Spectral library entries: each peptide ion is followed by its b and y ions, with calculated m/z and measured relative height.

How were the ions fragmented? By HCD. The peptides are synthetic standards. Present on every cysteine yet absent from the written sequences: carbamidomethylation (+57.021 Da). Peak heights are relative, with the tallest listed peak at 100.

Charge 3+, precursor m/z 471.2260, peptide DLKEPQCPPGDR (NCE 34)
- 175.119|26 [y1]
- 222.614|7 [y4++]
- 229.118|8 [b2]
- 271.140|30 [y5++]
- 347.167|6 [y3]
- 351.155|2 [y6++]
- 356.187|4 [b6++]
- 357.213|6 [b3]
- 436.203|3 [b7++]
- 444.220|67 [y4]
- 463.711|8 [y8++]
- 486.256|30 [b4]
- 541.273|100 [y5]
- 583.309|5 [b5]
- 592.280|4 [y10++]
- 701.304|25 [y6]
- 711.367|14 [b6]
- 829.362|2 [y7]
- 871.398|2 [b7]
- 926.415|8 [y8]

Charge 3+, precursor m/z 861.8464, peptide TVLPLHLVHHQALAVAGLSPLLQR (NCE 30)
- 175.119|11 [y1]
- 201.123|80 [b2]
- 314.207|9 [b3]
- 574.340|6 [b10++]
- 626.398|33 [y5]
- 638.370|34 [b11++]
- 673.888|76 [b12++]
- 713.430|31 [y6]
- 730.430|58 [b13++]
- 765.949|66 [b14++]
- 787.462|21 [y15++]
- 815.483|26 [b15++]
- 826.515|21 [y7]
- 851.002|23 [b16++]
- 879.512|10 [b17++]
- 883.536|81 [y8]
- 954.573|100 [y9]
- 1010.615|7 [b9]
- 1030.597|18 [y19++]
- 1053.641|65 [y10]
- 1124.679|45 [y11]
- 1135.666|96 [y21++]
- 1192.208|9 [y22++]
- 1237.763|21 [y12]
- 1308.800|26 [y13]

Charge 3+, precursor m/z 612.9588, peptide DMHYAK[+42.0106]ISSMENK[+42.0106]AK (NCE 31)
- 147.113|7 [y1]
- 218.150|3 [y2]
- 381.694|4 [y6++]
- 384.134|22 [b3]
- 388.255|9 [y3]
- 394.673|41 [b6++]
- 425.210|2 [y7++]
- 451.215|3 [b7++]
- 494.731|9 [b8++]
- 502.298|25 [y4]
- 547.197|20 [b4]
- 618.234|37 [b5]
- 631.341|54 [y5]
- 762.381|34 [y6]
- 788.340|100 [b6]
- 849.413|53 [y7]
- 901.424|25 [b7]
- 936.445|58 [y8]
- 1049.530|8 [y9]

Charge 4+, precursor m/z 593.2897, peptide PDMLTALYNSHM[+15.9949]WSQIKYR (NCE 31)
- 175.119|22 [y1]
- 213.087|100 [b2]
- 290.184|3 [y4++]
- 338.182|20 [y2]
- 344.127|48 [b3]
- 397.730|3 [y6++]
- 457.212|15 [b4]
- 466.277|31 [y3]
- 490.769|3 [y7++]
- 543.593|8 [y12+++]
- 558.259|9 [b5]
- 564.287|10 [y8++]
- 579.361|18 [y4]
- 581.287|17 [y13+++]
- 604.966|15 [y14+++]
- 629.296|25 [b6]
- 632.816|23 [y9++]
- 638.649|18 [y15+++]
- 676.332|30 [y10++]
- 707.420|10 [y5]
- 733.354|43 [y11++]
- 742.380|12 [b7]
- 794.452|15 [y6]
- 814.886|54 [y12++]
- 871.428|35 [y13++]
- 906.946|30 [y14++]
- 957.470|45 [y15++]
- 980.531|19 [y7]
- 1127.567|8 [y8]

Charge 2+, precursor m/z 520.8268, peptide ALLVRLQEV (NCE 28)
- 118.086|6 [y1]
- 185.128|39 [b2]
- 247.129|4 [y2]
- 298.213|13 [b3]
- 375.187|1 [y3]
- 397.281|1 [b4]
- 397.766|1 [b7++]
- 428.766|8 [y7++]
- 462.287|2 [b8++]
- 553.382|6 [b5]
- 644.373|22 [y5]
- 666.466|5 [b6]
- 743.441|50 [y6]
- 794.525|23 [b7]
- 856.525|100 [y7]
- 923.567|10 [b8]
- 969.609|2 [y8]

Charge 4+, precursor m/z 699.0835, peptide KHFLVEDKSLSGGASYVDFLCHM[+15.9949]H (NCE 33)
- 156.077|100 [y1]
- 220.589|2 [y3++]
- 266.161|32 [b2]
- 300.604|6 [y4++]
- 303.112|19 [y2]
- 357.147|7 [y5++]
- 413.230|15 [b3]
- 430.681|11 [y6++]
- 435.229|2 [b7++]
- 440.171|26 [y3]
- 488.194|10 [y7++]
- 499.277|5 [b8++]
- 526.314|11 [b4]
- 537.728|8 [y8++]
- 542.793|8 [b9++]
- 599.335|5 [b10++]
- 600.202|35 [y4]
- 625.382|14 [b5]
- 642.294|8 [y17+++]
- 662.776|7 [y10++]
- 671.362|5 [b12++]
- 713.286|22 [y5]
- 735.391|12 [b14++]
- 754.425|10 [b6]
- 778.907|21 [b15++]
- 785.388|4 [b21+++]
- 794.368|3 [y21+++]
- 798.832|5 [y14++]
- 855.374|3 [y15++]
- 860.354|16 [y6]
- 869.452|14 [b7]
- 967.486|8 [b18++]
- 975.381|30 [y7]
- 1074.450|10 [y8]
- 1237.513|3 [y9]

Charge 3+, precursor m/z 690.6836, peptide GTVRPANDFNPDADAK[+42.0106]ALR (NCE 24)
- 175.119|3 [y1]
- 288.203|4 [y2]
- 359.240|6 [y3]
- 406.206|8 [b8++]
- 414.246|7 [b4]
- 479.741|13 [b9++]
- 499.767|100 [y9++]
- 529.346|7 [y4]
- 536.762|26 [b10++]
- 556.788|13 [y10++]
- 582.336|2 [b6]
- 585.289|2 [b11++]
- 600.383|10 [y5]
- 642.802|2 [b12++]
- 678.321|4 [b13++]
- 696.379|5 [b7]
- 715.410|17 [y6]
- 771.353|2 [b15++]
- 786.447|19 [y7]
- 811.406|30 [b8]
- 828.902|2 [y15++]
- 856.405|2 [b16++]
- 891.924|1 [b17++]
- 901.474|15 [y8]
- 958.474|26 [b9]
- 998.527|82 [y9]
- 1072.517|51 [b10]
- 1112.569|9 [y10]

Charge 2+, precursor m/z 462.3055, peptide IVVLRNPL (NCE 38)
- 213.160|29 [b2]
- 229.155|17 [y2]
- 312.228|2 [b3]
- 343.198|5 [y3]
- 499.299|14 [y4]
- 581.413|3 [b5]
- 612.383|34 [y5]
- 695.456|6 [b6]
- 711.451|100 [y6]
- 810.520|25 [y7]

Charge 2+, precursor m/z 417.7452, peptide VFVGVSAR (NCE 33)
- 175.119|23 [y1]
- 246.156|2 [y2]
- 247.144|32 [b2]
- 333.188|7 [y3]
- 403.234|1 [b4]
- 432.257|7 [y4]
- 489.278|76 [y5]
- 588.346|100 [y6]
- 735.415|22 [y7]